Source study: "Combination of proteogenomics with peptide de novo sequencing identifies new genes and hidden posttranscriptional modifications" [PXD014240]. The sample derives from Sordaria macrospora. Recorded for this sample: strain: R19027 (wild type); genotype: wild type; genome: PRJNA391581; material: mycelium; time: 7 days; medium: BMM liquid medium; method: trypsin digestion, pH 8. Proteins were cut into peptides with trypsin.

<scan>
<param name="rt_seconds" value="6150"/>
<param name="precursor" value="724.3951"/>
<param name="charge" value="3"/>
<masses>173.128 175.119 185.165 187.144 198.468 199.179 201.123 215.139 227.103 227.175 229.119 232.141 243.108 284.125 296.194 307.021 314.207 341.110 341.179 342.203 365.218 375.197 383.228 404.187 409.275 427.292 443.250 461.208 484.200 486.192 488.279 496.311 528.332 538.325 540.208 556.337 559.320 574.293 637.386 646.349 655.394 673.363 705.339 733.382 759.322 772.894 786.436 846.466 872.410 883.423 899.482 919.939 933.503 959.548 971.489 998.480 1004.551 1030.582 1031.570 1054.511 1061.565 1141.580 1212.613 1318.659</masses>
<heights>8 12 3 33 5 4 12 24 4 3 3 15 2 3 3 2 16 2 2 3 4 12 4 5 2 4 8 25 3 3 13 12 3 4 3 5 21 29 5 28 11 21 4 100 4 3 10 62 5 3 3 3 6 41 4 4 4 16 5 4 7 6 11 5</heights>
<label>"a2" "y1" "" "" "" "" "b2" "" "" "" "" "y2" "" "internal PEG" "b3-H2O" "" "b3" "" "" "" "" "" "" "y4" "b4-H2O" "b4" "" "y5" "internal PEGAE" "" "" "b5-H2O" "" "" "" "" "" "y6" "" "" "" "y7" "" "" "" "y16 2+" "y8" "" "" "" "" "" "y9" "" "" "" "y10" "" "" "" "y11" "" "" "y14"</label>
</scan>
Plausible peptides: {"SILLSIPEGAEGAFLVIGGDGR": "99%"}
Share of listed intensity explained: 29% | Backbone bonds with an ion: 15 of 21 | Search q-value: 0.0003 | Precursor neutral mass: 2170.163 Da | Termini: one end was not made by the enzyme | Stretches of unproven order: S1-I2, S5-I6, P7-E8, G9-E11, G19-D20
Probable co-eluting peptide: TLLDLVQDNQALLSSAIAER/3 at m/z 724.06, with b2 215.139, y3 375.197, b4 443.250, y4 488.279, b5 556.337, y5 559.320, y6 646.349, y7 733.382, y8 846.466, y9 959.548, y10 1030.582